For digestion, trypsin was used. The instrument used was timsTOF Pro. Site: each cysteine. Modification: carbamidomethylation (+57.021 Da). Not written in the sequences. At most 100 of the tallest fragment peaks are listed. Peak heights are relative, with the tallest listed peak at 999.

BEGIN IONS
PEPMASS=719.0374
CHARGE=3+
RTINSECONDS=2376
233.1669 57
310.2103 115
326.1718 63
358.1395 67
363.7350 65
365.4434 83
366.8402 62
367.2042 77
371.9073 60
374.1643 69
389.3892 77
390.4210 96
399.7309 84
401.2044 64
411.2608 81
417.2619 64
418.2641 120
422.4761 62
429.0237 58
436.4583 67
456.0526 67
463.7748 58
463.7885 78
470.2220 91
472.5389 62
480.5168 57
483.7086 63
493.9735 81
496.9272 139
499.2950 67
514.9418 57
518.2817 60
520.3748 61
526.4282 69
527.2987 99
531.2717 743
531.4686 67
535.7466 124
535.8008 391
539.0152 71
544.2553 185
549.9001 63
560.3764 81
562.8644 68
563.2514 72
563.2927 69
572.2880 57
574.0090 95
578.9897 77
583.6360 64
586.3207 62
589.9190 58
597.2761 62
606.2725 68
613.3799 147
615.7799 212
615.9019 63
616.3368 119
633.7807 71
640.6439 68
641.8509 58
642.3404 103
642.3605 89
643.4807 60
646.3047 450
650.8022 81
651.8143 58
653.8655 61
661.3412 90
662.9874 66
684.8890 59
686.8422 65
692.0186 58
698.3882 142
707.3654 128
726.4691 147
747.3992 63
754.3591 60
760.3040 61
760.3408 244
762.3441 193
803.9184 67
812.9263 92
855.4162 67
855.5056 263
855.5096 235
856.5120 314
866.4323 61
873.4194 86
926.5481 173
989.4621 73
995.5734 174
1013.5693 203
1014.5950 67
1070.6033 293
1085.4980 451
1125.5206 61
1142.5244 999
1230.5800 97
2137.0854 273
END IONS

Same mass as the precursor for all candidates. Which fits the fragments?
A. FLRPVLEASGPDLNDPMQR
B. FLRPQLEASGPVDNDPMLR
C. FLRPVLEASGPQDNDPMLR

A, i.e. FLRPVLEASGPDLNDPMQR.

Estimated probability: 99%
Fragment assignments: 233.1669 is a2, 310.2103 is internal-PVL, 326.1718 is internal-PDL, 363.7350 is b6++, 401.2044 is internal-LEAS, 417.2619 is b3, 463.7748 is b8++, 527.2987 is b10-NH3++, 531.2717 is y4, 535.8008 is b10++, 563.2514 is y10-NH3++, 606.2725 is y11-H2O++, 613.3799 is b5, 641.8509 is b12++, 646.3047 is y5, 650.8022 is y12++, 698.3882 is b13++, 726.4691 is b6, 760.3408 is y6, 803.9184 is b15-H2O++, 812.9263 is b15++, 855.4162 is y7-H2O, 855.5096 is b7, 873.4194 is y7, 926.5481 is b8, 995.5734 is b9-H2O, 1013.5693 is b9, 1070.6033 is b10, 1085.4980 is y9, 1125.5206 is y10-NH3, 1142.5244 is y10